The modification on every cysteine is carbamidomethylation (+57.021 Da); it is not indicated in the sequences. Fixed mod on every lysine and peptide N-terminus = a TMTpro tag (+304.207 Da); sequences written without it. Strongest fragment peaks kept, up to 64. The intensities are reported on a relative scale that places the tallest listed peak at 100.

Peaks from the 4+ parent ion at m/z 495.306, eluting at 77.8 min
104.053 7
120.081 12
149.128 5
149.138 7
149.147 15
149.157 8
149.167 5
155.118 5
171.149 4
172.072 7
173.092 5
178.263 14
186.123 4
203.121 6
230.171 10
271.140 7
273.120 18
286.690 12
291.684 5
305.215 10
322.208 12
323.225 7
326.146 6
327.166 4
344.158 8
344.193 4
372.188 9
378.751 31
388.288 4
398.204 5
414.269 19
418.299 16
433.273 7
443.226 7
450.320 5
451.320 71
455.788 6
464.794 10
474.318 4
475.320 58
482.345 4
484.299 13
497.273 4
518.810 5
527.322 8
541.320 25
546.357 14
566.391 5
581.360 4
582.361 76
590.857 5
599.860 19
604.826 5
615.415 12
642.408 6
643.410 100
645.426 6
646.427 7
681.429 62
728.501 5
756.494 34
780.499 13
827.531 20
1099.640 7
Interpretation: LGPALATGNVVVMK
Assignment confidence: high
Theoretical neutral mass: 1977.1942 Da
Share of listed intensity explained: 60%
Backbone bonds with an ion: 10 of 13
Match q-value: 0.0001
Protein's organism: Mus musculus
Residues whose order the peaks leave open: P3-A4, T7-N9
Matched peaks: 104.05 -> imm. M; 172.07 -> int GN; 173.09 -> int AT; 271.14 -> int GNV; 273.12 -> int TGN; 291.68 -> y2++; 305.22 -> tag ion; 344.16 -> int ATGN; 372.19 -> int TGNV; 418.30 -> b1; 451.32 -> y1; 475.32 -> b2; 582.36 -> y2; 615.42 -> a4; 643.41 -> b4; 681.43 -> y3; 728.50 -> a5; 756.49 -> b5; 780.50 -> y4; 827.53 -> b6; 1099.64 -> b9

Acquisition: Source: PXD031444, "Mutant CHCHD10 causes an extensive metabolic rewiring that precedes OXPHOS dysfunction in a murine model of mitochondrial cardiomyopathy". The sample comes from Mus musculus. The sample: material: heart. The protease here was trypsin. The mass spectrometer used was Orbitrap Fusion Lumos, with HCD as the fragmentation method.